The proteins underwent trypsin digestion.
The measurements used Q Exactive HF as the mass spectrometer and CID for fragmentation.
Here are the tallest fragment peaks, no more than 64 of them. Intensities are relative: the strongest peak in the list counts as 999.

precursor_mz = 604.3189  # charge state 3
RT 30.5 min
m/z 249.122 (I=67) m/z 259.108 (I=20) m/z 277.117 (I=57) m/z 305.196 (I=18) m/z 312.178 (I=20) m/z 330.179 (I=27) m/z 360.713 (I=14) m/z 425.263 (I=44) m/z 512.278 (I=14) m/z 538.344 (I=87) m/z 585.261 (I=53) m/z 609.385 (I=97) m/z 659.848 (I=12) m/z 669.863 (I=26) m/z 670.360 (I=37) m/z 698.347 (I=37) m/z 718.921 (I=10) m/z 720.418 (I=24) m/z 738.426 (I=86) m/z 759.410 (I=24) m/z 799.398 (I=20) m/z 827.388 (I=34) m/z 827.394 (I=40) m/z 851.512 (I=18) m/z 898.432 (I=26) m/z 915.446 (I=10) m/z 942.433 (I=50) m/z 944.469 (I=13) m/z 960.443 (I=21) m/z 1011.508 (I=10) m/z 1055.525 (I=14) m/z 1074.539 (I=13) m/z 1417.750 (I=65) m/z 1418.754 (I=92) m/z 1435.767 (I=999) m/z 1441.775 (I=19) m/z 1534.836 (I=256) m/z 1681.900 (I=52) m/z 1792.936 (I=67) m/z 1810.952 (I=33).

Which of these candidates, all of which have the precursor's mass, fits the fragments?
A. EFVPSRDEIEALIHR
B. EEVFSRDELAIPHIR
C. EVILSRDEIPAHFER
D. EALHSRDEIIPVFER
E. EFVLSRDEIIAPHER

Best fit: A

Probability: 99%
Annotated peaks:
mz,ion
312.178,y(2) +HR
425.263,y(3) +I
538.344,y(4) +L
609.385,y(5) +A
305.196,y(5)++
738.426,y(6) +E
851.512,y(7) +I
669.863,y(11)++
1435.767,y(12) +P
1534.836,y(13) +V
1681.900,y(14) +F
277.117,b(2) +EF
960.443,b(8)
720.418,y(6)-H2O
360.713,y(6)-H2O++
1417.750,y(12)-H2O
1418.754,y(12)-NH3
759.410,y(13)-NH3++
259.108,b(2)-H2O
942.433,b(8)-H2O
1055.525,b(9)-H2O
249.122,a(2)
1810.952,parent
585.261,internal PSRDE
698.347,internal PSRDEI
670.360,y(11)++ 13C